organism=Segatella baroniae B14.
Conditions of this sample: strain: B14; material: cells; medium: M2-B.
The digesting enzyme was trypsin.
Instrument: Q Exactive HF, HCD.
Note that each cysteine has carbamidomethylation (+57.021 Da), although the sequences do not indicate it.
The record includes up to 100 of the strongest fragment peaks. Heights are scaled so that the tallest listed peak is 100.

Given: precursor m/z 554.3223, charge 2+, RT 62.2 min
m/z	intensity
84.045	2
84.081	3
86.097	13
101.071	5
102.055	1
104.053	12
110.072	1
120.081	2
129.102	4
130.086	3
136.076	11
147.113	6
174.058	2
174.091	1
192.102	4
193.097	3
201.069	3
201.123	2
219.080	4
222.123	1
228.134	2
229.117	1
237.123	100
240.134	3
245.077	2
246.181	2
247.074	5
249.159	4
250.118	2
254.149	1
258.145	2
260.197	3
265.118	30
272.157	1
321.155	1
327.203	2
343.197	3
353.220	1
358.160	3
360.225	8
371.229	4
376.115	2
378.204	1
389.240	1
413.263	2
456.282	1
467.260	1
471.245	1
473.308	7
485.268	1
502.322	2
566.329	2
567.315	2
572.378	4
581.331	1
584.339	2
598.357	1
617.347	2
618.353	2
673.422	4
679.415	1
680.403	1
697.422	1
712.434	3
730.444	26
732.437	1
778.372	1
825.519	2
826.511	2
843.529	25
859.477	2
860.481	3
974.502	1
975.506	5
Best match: TYLGTVLNVK
Reliability: very strong, 99%
Could also be: none in contention
PTMs: none
Monoisotopic mass: 1106.6336 Da
Precursor error: -3.2 ppm
Cleavages seen: 8 of 9
From protein: Putative tetratricopeptide repeat domain protein (PBR_1916, D8DZ11)
Protein positions: 332-341
Organism: Segatella baroniae
Neutral mass: 1106.630 Da
Specificity: one end was not made by the enzyme
Residues whose order the peaks leave open: T1-Y2
Interpreted peaks: 147.113 = y1 +K | 246.181 = y2 +V | 360.225 = y3 +N | 473.308 = y4 +L | 572.378 = y5 +V | 673.422 = y6 +T | 730.444 = y7 +G | 843.529 = y8 +L | 265.118 = b2 +TY | 378.204 = b3 +L | 129.102 = y1-18 | 130.086 = y1-17 | 343.197 = y3-17 | 456.282 = y4-17 | 712.434 = y7-18 | 825.519 = y8-18 | 413.263 = y8-18^2+ | 237.123 = a2 | 201.123 = internal TV | 228.134 = internal LN | 240.134 = internal GTV-18 | 258.145 = internal GTV | 327.203 = internal VLN | 371.229 = internal LGTV | 84.081 = immonium K-17 | 86.097 = immonium L/I | 136.076 = immonium Y